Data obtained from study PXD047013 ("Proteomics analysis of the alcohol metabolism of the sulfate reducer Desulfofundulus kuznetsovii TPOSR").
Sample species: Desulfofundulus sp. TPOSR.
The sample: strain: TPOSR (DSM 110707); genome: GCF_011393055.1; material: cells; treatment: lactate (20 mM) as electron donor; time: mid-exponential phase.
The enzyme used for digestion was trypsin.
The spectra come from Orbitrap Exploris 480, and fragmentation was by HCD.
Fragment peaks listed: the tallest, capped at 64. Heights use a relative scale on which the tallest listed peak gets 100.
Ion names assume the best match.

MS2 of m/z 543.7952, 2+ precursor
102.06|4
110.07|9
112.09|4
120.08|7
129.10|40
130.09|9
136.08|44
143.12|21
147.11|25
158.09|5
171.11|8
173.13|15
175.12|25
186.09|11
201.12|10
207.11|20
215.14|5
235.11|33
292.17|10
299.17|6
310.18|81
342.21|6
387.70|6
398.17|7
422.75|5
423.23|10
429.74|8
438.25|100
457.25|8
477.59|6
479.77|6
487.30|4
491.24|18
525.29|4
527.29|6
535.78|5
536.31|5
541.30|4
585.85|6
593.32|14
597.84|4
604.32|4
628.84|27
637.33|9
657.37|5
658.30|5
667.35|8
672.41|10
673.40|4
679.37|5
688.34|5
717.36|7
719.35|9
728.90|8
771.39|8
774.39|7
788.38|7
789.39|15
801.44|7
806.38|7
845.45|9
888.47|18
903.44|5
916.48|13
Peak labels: y1 at 175.12 | y6 at 672.41 | y7 at 801.44 | y8 at 916.48 | b2 at 171.11 | y1-NH3 at 158.09 | a2 at 143.12 | Imm-E at 102.06 | Imm-R-NH3 at 112.09
Call: GLDEEGVVLR
Confidence: 0.90
Other possibilities: nothing close
Chemical formula: C46H79N13O17
Theoretical neutral mass: 1085.5717 Da
Matched intensity: 12%
Bond coverage: 4 of 9
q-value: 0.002
Order not fixed by the main ion series: G1-L2, E5-L9